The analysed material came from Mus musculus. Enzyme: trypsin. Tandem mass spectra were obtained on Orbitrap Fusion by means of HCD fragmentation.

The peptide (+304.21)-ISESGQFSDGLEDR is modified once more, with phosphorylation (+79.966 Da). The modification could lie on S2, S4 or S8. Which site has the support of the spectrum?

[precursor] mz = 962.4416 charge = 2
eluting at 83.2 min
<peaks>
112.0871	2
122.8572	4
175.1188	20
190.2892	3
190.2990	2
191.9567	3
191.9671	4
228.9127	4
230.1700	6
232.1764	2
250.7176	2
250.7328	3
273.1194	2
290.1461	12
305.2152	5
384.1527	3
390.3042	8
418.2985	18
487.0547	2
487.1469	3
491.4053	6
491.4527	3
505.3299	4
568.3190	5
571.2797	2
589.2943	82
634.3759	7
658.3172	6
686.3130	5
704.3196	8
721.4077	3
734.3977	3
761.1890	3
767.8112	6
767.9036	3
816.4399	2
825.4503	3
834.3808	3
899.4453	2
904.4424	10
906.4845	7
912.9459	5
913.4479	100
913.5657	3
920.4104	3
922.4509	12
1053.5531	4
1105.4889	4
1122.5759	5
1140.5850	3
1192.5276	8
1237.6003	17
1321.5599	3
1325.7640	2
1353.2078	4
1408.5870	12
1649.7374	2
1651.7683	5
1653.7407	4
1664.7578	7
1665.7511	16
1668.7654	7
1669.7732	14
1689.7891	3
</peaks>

The peptide is (+304.21)-ISESGQFS(+79.97)DGLEDR, with the modification on S8. Agreement with b4 at 721.4077, b6 at 906.4845 and b7 at 1053.5531 is found for S8 but not for S4. Modification at S8 explains b2 at 505.3299, b3 at 634.3759 and b6 at 906.4845; modification at S2 does not.

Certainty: firm
Fragment annotation: imm R-NH3 112.0871, y1 175.1188, y2-NH3 273.1194, y2 290.1461, intact tag 305.2152, a1 390.3042, b1 418.2985, b2 505.3299, y5-H2O 571.2797, y5 589.2943, b3 634.3759, y6-H2O 686.3130, y6 704.3196, b4 721.4077, b6 906.4845, parent-H3PO4 2+ 913.4479, y8-H3PO4 920.4104, b7 1053.5531, y10-H3PO4 1105.4889, b8-H3PO4 1122.5759, y11-H3PO4 1192.5276, b9-H3PO4 1237.6003, y12-H3PO4 1321.5599, y13-H3PO4 1408.5870, b13-H3PO4 1651.7683